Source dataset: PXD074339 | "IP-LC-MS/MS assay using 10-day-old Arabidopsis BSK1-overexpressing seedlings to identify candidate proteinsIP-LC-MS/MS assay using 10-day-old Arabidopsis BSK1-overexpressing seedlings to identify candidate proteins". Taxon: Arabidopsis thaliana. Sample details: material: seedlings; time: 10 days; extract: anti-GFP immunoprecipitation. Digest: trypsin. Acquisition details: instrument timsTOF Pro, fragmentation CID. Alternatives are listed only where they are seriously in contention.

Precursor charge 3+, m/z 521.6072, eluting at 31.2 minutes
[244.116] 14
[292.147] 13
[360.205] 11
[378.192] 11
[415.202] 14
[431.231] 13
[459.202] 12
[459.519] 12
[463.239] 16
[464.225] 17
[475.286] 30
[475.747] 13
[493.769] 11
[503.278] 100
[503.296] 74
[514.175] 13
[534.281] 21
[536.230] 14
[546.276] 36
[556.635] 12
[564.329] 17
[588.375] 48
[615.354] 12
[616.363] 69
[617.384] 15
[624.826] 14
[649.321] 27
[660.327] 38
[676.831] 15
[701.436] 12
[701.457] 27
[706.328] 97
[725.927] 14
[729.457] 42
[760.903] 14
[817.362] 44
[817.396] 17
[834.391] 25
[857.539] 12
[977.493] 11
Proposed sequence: RAQFILQGDAC(+57.02)VK(+57.02)
Est. probability: 20%
Alternatives: RAQFILQGD(+57.02)AC(+57.02)VK (15%)
Precursor neutral mass: 1561.800 Da
Labelled peaks, assuming the first:
  463.239 y3+
  475.286 a4+
  503.278 b4+
  534.281 y4+
  616.363 b5+
  701.457 a6+
  706.328 y6+
  729.457 b6+
  817.362 y7-NH3+
  834.391 y7+